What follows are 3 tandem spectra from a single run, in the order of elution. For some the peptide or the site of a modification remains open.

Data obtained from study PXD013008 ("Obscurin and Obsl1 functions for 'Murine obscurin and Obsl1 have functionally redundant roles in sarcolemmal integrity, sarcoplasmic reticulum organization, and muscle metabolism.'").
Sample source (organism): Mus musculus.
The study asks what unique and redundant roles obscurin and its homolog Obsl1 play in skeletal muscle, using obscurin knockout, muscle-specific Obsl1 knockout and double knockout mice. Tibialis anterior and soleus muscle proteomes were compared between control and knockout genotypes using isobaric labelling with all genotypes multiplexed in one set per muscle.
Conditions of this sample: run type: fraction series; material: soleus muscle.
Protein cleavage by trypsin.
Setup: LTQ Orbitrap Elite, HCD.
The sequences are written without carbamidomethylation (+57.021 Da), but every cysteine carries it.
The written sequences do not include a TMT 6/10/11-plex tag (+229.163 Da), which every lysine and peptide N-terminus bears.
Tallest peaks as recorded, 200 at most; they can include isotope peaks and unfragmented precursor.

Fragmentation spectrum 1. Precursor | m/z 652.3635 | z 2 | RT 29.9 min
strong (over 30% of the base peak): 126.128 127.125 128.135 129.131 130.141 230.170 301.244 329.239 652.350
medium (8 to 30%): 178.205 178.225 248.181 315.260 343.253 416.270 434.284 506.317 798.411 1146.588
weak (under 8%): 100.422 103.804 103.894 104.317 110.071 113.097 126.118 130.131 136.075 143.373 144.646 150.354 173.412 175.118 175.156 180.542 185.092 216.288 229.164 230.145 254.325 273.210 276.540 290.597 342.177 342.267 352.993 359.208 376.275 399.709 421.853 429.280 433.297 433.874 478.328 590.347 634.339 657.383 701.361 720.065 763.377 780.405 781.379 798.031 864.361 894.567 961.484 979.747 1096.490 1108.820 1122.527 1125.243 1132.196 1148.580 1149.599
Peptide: LYPPGTSPSR
Confidence: moderate
Precursor neutral mass: 1302.712 Da
Fragment matches:
m/z 175.118: y1 +R
m/z 359.208: y3 +PS
m/z 701.361: y7
m/z 798.411: y8 +P
m/z 399.709: y8^2
m/z 961.484: y9 +Y
m/z 343.253: b1 +L
m/z 506.317: b2 +Y
m/z 342.177: y3-NH3
m/z 780.405: y8-H2O
m/z 781.379: y8-NH3
m/z 315.260: a1
m/z 478.328: a2
m/z 136.075: imm Y
m/z 230.170: cleaved tag
m/z 126.118: reporter
m/z 126.128: reporter
m/z 127.125: reporter
m/z 128.135: reporter
m/z 129.131: reporter
m/z 130.131: reporter
m/z 130.141: reporter

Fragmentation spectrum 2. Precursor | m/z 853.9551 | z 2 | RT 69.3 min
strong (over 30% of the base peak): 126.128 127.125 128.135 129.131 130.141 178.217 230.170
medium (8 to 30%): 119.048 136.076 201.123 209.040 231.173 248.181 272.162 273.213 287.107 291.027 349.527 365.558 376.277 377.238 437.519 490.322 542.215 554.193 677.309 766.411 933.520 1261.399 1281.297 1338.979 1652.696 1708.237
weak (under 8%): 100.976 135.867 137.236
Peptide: no peptide assigned
Precursor neutral mass: 1705.896 Da

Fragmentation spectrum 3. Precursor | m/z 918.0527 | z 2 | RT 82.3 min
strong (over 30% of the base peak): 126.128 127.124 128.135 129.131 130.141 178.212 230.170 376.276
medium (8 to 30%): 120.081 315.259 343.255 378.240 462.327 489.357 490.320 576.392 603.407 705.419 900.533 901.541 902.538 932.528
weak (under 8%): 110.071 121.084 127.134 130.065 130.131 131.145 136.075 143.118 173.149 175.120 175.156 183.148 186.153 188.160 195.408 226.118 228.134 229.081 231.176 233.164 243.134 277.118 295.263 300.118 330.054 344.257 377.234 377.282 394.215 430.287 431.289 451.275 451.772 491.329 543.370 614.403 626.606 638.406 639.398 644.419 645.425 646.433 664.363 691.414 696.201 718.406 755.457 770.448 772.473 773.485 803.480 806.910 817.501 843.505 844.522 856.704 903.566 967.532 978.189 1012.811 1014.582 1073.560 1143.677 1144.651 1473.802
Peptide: LFLVDDLVDSLK
Confidence: high
Mods: only the fixed ones; Calculated mass: 1834.0857 Da; Precursor mass error: +2.8 ppm; Intensity explained: 66%; Precursor neutral mass: 1834.091 Da
Fragment matches:
m/z 376.276: y1 +K
m/z 489.357: y2 +L
m/z 576.392: y3 +S
m/z 691.414: y4 +D
m/z 903.566: y6 +LV
m/z 343.255: b1 +L
m/z 490.320: b2 +F
m/z 603.407: b3 +L
m/z 817.501: b5 +VD
m/z 932.528: b6 +D
m/z 772.473: y5-H2O
m/z 315.259: a1
m/z 462.327: a2
m/z 120.081: imm F
m/z 230.170: cleaved tag
m/z 126.128: reporter
m/z 127.124: reporter
m/z 127.134: reporter
m/z 128.135: reporter
m/z 129.131: reporter
m/z 130.131: reporter
m/z 130.141: reporter
m/z 131.145: reporter
m/z 121.084: imm F isotope
m/z 231.176: cleaved tag isotope
m/z 344.257: b1 isotope
m/z 377.282: y1 isotope